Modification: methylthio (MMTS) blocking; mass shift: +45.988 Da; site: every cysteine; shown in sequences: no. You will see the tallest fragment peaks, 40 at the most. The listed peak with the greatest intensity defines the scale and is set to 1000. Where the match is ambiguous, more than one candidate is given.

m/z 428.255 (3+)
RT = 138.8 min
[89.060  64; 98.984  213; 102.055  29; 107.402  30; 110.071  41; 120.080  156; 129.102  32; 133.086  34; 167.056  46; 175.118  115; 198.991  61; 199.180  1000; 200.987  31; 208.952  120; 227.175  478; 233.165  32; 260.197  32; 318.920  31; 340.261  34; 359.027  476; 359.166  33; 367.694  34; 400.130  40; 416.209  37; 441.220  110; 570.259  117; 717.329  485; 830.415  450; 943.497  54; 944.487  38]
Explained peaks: 102.055 = imm. E | 110.071 = imm. H | 120.080 = imm. F | 175.118 = y1 | 199.180 = a2 | 227.175 = b2 | 340.261 = b3 | 359.166 = y5(2+) | 441.220 = y3 | 570.259 = y4 | 717.329 = y5 | 830.415 = y6 | 943.497 = y7
Ranked matches:
1) LLLIIFEHER, probability 0.99
Mods: none; Formula: C61H99N15O15; Calculated mass: 1281.7445 Da; Intensity explained: 70%; Cleavages seen: 7 of 9; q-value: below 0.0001; Source protein: Phosphate system positive regulatory protein PHO81 (PHO81, P17442); Position in protein: 1018-1027; Taxon: Saccharomyces cerevisiae; Order not fixed by the main ion series: H8-E9

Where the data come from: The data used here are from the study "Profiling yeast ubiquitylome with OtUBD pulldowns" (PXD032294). Taxon: Saccharomyces cerevisiae. Sample details: material: whole cell lysate, affinity pulldown eluate; medium: YPD; time: mid-exponential phase. The proteins were cleaved with trypsin. The measurements were made on Q Exactive.